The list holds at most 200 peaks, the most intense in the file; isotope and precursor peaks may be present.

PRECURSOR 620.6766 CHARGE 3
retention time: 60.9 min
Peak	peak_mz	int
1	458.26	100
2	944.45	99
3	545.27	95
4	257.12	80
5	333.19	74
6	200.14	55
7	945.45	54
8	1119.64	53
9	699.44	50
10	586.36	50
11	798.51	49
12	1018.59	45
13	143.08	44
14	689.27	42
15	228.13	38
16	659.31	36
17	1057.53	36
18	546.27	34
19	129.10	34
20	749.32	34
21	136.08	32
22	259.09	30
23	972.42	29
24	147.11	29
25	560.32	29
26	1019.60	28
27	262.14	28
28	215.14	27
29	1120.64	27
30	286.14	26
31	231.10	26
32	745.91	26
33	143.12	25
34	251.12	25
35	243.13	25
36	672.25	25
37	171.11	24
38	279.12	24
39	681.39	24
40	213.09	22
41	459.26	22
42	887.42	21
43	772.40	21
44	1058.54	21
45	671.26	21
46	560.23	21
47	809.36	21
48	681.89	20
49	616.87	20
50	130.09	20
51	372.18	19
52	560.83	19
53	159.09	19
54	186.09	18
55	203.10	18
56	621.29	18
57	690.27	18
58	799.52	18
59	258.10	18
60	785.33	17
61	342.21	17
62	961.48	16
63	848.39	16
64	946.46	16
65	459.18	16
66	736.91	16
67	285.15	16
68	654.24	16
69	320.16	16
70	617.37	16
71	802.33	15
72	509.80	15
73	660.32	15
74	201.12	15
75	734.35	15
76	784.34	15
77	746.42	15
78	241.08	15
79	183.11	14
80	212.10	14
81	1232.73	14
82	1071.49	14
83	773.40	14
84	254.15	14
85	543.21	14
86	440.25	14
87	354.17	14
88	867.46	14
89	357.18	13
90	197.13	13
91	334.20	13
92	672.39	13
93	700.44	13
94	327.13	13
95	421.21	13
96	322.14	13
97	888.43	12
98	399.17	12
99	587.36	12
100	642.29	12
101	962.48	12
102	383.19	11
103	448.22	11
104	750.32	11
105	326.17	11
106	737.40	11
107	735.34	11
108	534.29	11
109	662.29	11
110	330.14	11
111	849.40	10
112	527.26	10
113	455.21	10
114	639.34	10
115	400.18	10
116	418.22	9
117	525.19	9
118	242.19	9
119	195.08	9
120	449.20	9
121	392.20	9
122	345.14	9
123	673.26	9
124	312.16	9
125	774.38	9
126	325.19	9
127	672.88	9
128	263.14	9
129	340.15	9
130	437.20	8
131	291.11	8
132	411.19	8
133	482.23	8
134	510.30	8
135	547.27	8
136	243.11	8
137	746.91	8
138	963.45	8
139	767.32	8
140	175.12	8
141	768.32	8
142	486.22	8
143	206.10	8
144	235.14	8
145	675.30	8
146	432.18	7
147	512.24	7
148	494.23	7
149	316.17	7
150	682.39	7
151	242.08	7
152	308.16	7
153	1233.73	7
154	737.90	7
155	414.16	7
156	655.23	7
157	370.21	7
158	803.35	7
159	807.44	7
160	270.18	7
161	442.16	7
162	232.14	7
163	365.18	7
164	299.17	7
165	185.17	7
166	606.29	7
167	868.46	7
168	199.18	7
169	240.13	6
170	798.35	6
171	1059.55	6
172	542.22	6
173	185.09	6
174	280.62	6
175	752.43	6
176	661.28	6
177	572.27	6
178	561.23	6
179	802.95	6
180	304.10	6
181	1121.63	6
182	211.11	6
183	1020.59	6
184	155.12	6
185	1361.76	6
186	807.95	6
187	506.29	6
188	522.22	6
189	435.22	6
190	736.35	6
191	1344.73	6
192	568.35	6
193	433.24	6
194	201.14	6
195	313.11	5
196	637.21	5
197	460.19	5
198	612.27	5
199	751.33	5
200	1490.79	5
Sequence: AANLEELTGYVIKPVDK, probability 0.99
Monoisotopic mass: 1859.0040 Da; Error: +2.1 ppm; Matched intensity: 35%; Backbone bonds with an ion: 13 of 16; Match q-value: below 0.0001; Stretches of unproven order: G9-Y10, P14-V15
What each peak is:
- 458.26: y_4
- 257.12: b_3
- 1119.64: y_10
- 699.44: y_6
- 586.36: y_5
- 798.51: y_7
- 1018.59: y_9
- 143.08: b_2
- 129.10: y_1-H2O
- 136.08: Y immonium
- 147.11: y_1
- 560.32: y_10^2
- 1019.60: y_9+i
- 262.14: y_2
- 1120.64: y_10+i
- 745.91: y_13^2
- 681.39: y_12^2
- 459.26: y_4+i
- 681.89: y_12^2+i
- 616.87: y_11^2
- 130.09: y_1-NH3
- 560.83: y_10^2+i
- 799.52: y_7+i
- 342.21: a_4
- 736.91: y_13-H2O^2
- 320.16: GYV internal
- 617.37: y_11^2+i
- 509.80: y_9^2
- 746.42: y_13^2+i
- 1232.73: y_11
- 440.25: y_4-H2O
- 357.18: NLE internal
- 672.39: y_12-H2O^2
- 700.44: y_6+i
- 421.21: TGYV internal
- 322.14: TGY internal
- 587.36: y_5+i
- 737.40: y_13-NH3^2
- 312.16: PVD internal
- 672.88: y_12-H2O^2+i
- 263.14: y_2+i
- 482.23: b_5-NH3
- 510.30: y_9^2+i
- 486.22: NLEE internal
- 682.39: y_12^2+2i
- 1233.73: y_11+i
- 737.90: y_13-NH3^2+i
- 370.21: b_4
- 299.17: ANL internal
- 1361.76: y_12
- 435.22: LTGY internal
- 1344.73: y_12-NH3
- 568.35: y_5-H2O
- 433.24: GYVI internal
Probable second peptide in the scan: TESNQEILGDINPDWK [z=3] - b_2 231.10, y_2 333.19, y_3 448.22, y_4 545.27, b_5 560.23, y_5 659.31, b_6 689.27, y_6 772.40, y_7 887.42, y_8 944.45, y_9 1057.53

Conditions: The sample was taken from Maribacter sp. MAR_2009_72. Experimental condition: strain: MAR_2009_72 (DSM 29384); material: cells; medium: HaHa_100V with 0.3 g/L casamino acids; treatment: galactose; dose: 2 g/L; time: harvest at OD600 0.25. Proteins were cut into peptides with trypsin. The instrument was Q Exactive HF, and the fragmentation method was HCD.